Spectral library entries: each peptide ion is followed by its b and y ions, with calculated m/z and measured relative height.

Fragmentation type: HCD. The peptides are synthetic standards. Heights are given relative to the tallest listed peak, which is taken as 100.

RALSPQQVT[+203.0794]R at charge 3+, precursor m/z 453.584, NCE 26
  MZ 175.119 intensity 20 id y1
  MZ 263.161 intensity 3 id b5++
  MZ 327.190 intensity 13 id b6++
  MZ 341.230 intensity 13 id b3
  MZ 391.219 intensity 11 id b7++
  MZ 428.262 intensity 100 id b4
  MZ 479.246 intensity 16 id y2
  MZ 653.373 intensity 25 id b6
  MZ 706.373 intensity 78 id y4
  MZ 781.432 intensity 11 id b7
  MZ 880.500 intensity 2 id b8

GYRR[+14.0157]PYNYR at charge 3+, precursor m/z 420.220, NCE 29
  MZ 175.119 intensity 48 id y1
  MZ 221.092 intensity 11 id b2
  MZ 274.159 intensity 69 id b4++
  MZ 338.182 intensity 28 id y2
  MZ 356.674 intensity 57 id y5++
  MZ 377.193 intensity 11 id b3
  MZ 404.217 intensity 18 id b6++
  MZ 441.733 intensity 44 id y6++
  MZ 452.225 intensity 62 id y3
  MZ 461.238 intensity 100 id b7++
  MZ 542.770 intensity 36 id b8++
  MZ 615.289 intensity 50 id y4
  MZ 712.341 intensity 86 id y5

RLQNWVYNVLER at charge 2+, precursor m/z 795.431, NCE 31
  MZ 175.119 intensity 100 id y1
  MZ 270.192 intensity 5 id b2
  MZ 304.162 intensity 8 id y2
  MZ 398.251 intensity 5 id b3
  MZ 399.224 intensity 5 id b6++
  MZ 417.246 intensity 5 id y3
  MZ 480.756 intensity 5 id b7++
  MZ 512.294 intensity 10 id b4
  MZ 516.314 intensity 5 id y4
  MZ 537.778 intensity 10 id b8++
  MZ 587.312 intensity 15 id b9++
  MZ 630.357 intensity 5 id y5
  MZ 698.373 intensity 10 id b5
  MZ 793.420 intensity 15 id y6
  MZ 797.442 intensity 27 id b6
  MZ 892.489 intensity 10 id y7
  MZ 960.505 intensity 10 id b7
  MZ 1074.548 intensity 18 id b8
  MZ 1078.568 intensity 8 id y8
  MZ 1173.616 intensity 18 id b9
  MZ 1192.611 intensity 8 id y9
  MZ 1286.700 intensity 10 id b10
  MZ 1320.670 intensity 8 id y10
  MZ 1415.743 intensity 35 id b11
  MZ 1433.754 intensity 15 id y11

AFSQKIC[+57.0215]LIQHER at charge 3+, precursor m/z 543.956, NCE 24
  MZ 175.119 intensity 3 id y1
  MZ 219.113 intensity 14 id b2
  MZ 341.685 intensity 3 id y5++
  MZ 441.220 intensity 8 id y3
  MZ 474.752 intensity 3 id b8++
  MZ 478.243 intensity 3 id y7++
  MZ 534.785 intensity 8 id y8++
  MZ 569.279 intensity 19 id y4
  MZ 598.832 intensity 11 id y9++
  MZ 662.861 intensity 8 id y10++
  MZ 682.363 intensity 5 id y5
  MZ 706.377 intensity 100 id y11++
  MZ 779.912 intensity 5 id y12++
  MZ 948.497 intensity 5 id b8
  MZ 955.478 intensity 3 id y7

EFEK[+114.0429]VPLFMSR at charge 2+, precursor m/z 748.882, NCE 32
  MZ 175.119 intensity 3 id y1
  MZ 262.151 intensity 3 id y2
  MZ 277.118 intensity 3 id b2
  MZ 393.191 intensity 4 id y3
  MZ 540.260 intensity 5 id y4
  MZ 648.299 intensity 2 id b4
  MZ 653.344 intensity 3 id y5
  MZ 747.367 intensity 2 id b5
  MZ 750.397 intensity 100 id y6
  MZ 849.465 intensity 24 id y7
  MZ 1091.603 intensity 9 id y8
  MZ 1220.646 intensity 5 id y9

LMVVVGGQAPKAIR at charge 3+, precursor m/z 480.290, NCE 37
  MZ 175.119 intensity 19 id y1
  MZ 245.132 intensity 69 id b2
  MZ 288.203 intensity 5 id y2
  MZ 292.698 intensity 10 id y5++
  MZ 328.216 intensity 8 id y6++
  MZ 344.200 intensity 14 id b3
  MZ 359.240 intensity 10 id y3
  MZ 392.245 intensity 3 id y7++
  MZ 420.756 intensity 16 id y8++
  MZ 443.269 intensity 2 id b4
  MZ 449.267 intensity 64 id y9++
  MZ 487.335 intensity 6 id y4
  MZ 498.801 intensity 50 id y10++
  MZ 548.335 intensity 10 id y11++
  MZ 584.388 intensity 100 id y5
  MZ 655.425 intensity 45 id y6
  MZ 783.484 intensity 9 id y7
  MZ 840.505 intensity 18 id y8
  MZ 897.526 intensity 100 id y9
  MZ 996.595 intensity 43 id y10
  MZ 1095.663 intensity 4 id y11

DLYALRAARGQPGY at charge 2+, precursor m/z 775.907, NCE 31
  MZ 229.118 intensity 7 id b2
  MZ 336.155 intensity 47 id y3
  MZ 392.182 intensity 7 id b3
  MZ 463.219 intensity 7 id b4
  MZ 515.793 intensity 7 id b9++
  MZ 608.333 intensity 13 id b11++
  MZ 718.394 intensity 100 id y13++
  MZ 819.411 intensity 7 id y8

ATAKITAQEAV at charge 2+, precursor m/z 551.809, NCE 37
  MZ 118.086 intensity 100 id y1
  MZ 173.092 intensity 81 id b2
  MZ 189.123 intensity 91 id y2
  MZ 329.200 intensity 11 id b7++
  MZ 372.224 intensity 27 id b4
  MZ 393.229 intensity 7 id b8++
  MZ 485.308 intensity 67 id b5
  MZ 586.356 intensity 50 id b6
  MZ 657.393 intensity 90 id b7
  MZ 785.452 intensity 69 id b8
  MZ 914.494 intensity 22 id b9